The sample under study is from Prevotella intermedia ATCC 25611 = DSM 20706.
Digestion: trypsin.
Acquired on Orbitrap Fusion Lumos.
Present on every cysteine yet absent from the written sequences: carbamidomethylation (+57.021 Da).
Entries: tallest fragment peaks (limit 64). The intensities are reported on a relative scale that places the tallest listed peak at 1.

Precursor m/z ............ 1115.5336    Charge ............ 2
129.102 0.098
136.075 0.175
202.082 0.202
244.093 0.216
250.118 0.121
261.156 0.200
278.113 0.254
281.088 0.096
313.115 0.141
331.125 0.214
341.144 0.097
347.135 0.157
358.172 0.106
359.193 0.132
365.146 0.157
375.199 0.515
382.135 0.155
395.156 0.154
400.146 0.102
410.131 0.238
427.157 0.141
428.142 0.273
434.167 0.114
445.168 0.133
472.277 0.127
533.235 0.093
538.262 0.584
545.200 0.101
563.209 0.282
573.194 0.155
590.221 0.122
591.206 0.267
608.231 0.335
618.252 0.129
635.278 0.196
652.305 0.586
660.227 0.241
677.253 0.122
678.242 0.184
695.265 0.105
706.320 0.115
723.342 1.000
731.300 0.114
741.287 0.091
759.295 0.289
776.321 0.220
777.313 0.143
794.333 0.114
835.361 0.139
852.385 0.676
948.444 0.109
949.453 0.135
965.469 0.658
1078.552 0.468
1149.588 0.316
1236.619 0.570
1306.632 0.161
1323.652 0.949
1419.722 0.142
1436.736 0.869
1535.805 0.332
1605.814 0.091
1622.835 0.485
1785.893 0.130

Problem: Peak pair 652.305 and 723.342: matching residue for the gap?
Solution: Peak-to-peak difference 71.037; matches alanine (A), residue mass 71.037.

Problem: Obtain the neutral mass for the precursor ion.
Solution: Multiplying (m/z − 1.00728) by 2 gives a neutral mass of 2229.053 Da.

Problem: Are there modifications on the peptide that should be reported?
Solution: No reportable modification.

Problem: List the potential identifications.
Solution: GGESNYSVLSSALLEANYNNK
Confidence in the match: very strong
Lower-ranked matches: none

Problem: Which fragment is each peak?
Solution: y2 261.156, y3 375.199, y4 538.262, y5 652.305, y6 723.342, y7 852.385, y8 965.469, y9 1078.552, y10 1149.588, y11 1236.619, y12 1323.652, y13 1436.736, y14 1535.805, y15 1622.835, y16 1785.893, b3 244.093, b4 331.125, b5 445.168, b6 608.231, b7 695.265, b8 794.333, y1-H2O 129.102, y3-NH3 358.172, y5-NH3 635.278, y6-NH3 706.320, y7-NH3 835.361, y8-NH3 948.444, y12-NH3 1306.632, y13-NH3 1419.722, y15-NH3 1605.814, b4-H2O 313.115, b5-H2O 427.157, b5-NH3 428.142, b6-H2O 590.221, b6-NH3 591.206, b7-H2O 677.253, b7-NH3 678.242, b8-H2O 776.321, int SN 202.082, int NY-CO 250.118, int NY 278.113, int SNY-H2O 347.135, int LSSA 359.193, int SNY 365.146, imm Y 136.075

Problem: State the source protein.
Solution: DUF3078 domain-containing protein (PI172_0891, A0AAD1BHD7), residues 188 to 208; number of other genes with the same peptide: 13.